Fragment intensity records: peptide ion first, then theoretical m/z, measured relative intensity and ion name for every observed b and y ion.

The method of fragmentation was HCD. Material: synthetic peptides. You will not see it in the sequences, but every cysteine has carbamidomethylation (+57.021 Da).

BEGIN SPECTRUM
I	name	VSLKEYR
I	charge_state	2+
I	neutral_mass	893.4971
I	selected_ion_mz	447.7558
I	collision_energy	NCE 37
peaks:
175.119|22% "y1", 187.108|13% "b2", 298.164|20% "y4^2", 338.182|72% "y2", 354.706|11% "y5^2", 398.222|27% "y6^2",
467.225|62% "y3", 557.329|1% "b5", 595.320|100% "y4", 708.404|37% "y5", 795.436|52% "y6"
END SPECTRUM

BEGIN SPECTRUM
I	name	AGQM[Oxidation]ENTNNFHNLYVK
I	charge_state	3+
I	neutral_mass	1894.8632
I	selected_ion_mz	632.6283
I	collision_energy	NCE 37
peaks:
129.066|56% "b2", 147.113|100% "y1", 246.181|63% "y2", 257.124|47% "b3", 387.219|15% "y6^2", 404.160|12% "b4",
409.245|36% "y3", 460.753|6% "y7^2", 517.775|7% "y8^2", 522.329|17% "y4", 533.202|3% "b5", 574.796|7% "y9^2",
625.320|15% "y10^2", 636.372|40% "y5", 647.245|6% "b6", 682.341|10% "y11^2", 744.320|3% "b13^2", 746.863|8% "y12^2",
748.293|1% "b7", 773.430|43% "y6", 820.380|3% "y13^2", 920.499|13% "y7", 1034.542|10% "y8", 1148.585|9% "y9",
1249.632|6% "y10", 1363.675|4% "y11"
END SPECTRUM

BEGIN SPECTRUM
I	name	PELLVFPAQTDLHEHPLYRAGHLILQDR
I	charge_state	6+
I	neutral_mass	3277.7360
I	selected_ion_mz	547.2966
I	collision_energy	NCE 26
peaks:
175.119|14% "y1", 227.103|21% "b2", 290.146|2% "y2", 340.187|49% "b3", 418.204|12% "y3", 453.271|65% "b4",
517.963|9% "y13^3", 531.289|37% "y4", 552.339|100% "b5", 563.650|12% "y14^3", 606.664|5% "y15^3", 644.373|16% "y5",
652.350|14% "y16^3", 690.045|26% "y17^3", 699.408|37% "b6", 728.387|21% "y18^3", 762.070|42% "y19^3", 776.441|51% "y13^2",
804.756|30% "y20^3", 828.435|40% "y21^3", 844.971|14% "y14^2", 909.492|5% "y15^2", 978.022|5% "y16^2"
END SPECTRUM

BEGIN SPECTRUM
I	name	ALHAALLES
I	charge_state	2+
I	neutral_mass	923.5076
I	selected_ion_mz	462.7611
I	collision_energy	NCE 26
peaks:
106.050|47% "y1", 185.128|2% "b2", 235.092|21% "y2", 289.176|3% "b6^2", 322.187|8% "b3", 345.719|9% "b7^2",
348.177|3% "y3", 393.224|11% "b4", 410.240|12% "b8^2", 464.262|28% "b5", 577.346|100% "b6", 690.430|90% "b7",
819.472|38% "b8"
END SPECTRUM